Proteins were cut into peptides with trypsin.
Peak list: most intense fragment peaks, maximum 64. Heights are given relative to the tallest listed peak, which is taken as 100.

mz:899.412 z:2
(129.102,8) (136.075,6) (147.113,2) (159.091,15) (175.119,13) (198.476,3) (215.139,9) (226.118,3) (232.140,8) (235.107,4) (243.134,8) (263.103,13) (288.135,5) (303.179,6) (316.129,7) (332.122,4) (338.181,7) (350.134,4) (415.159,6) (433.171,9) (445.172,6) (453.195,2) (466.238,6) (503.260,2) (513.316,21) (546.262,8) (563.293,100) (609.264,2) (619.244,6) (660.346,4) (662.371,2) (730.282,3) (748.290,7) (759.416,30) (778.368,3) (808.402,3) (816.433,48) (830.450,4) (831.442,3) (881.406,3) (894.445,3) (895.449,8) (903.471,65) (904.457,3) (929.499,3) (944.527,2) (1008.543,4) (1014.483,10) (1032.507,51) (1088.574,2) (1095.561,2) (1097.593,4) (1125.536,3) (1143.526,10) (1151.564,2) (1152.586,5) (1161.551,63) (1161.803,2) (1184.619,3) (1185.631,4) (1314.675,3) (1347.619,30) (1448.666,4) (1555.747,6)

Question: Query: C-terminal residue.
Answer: Arginine, R.

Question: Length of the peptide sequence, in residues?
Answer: Its length is 16 residues.

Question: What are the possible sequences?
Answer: FDSTWEESGPVPGAYR
Posterior probability: 99%

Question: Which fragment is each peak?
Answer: 136.075 imm. Y, 159.091 imm. W, 175.119 y1+, 226.118 internal PGA, 235.107 a2+, 263.103 b2+, 288.135 internal TW, 316.129 internal WE, 332.122 b3-H2O+, 338.181 y2+, 350.134 b3+, 433.171 b4-H2O+, 445.172 internal WEE, 466.238 y4+, 546.262 y5-NH3+, 563.293 y5+, 619.244 b5-H2O+, 662.371 y6+, 748.290 b6-H2O+, 759.416 y7+, 816.433 y8+, 903.471 y9+, 1014.483 y10-H2O+, 1032.507 y10+, 1143.526 y11-H2O+, 1161.551 y11+, 1347.619 y12+, 1448.666 y13+

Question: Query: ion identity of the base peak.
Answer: The m/z 563.293 peak is y5+, meaning the last 5 residues (PGAYR), charge 1+.

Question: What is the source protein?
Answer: Arginine N-methyltransferase 2 (SMACR_08035, A0A8S8ZNS4), residues 292 to 307.

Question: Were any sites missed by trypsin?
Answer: Missed sites: 0.

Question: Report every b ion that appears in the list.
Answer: b2 and b3.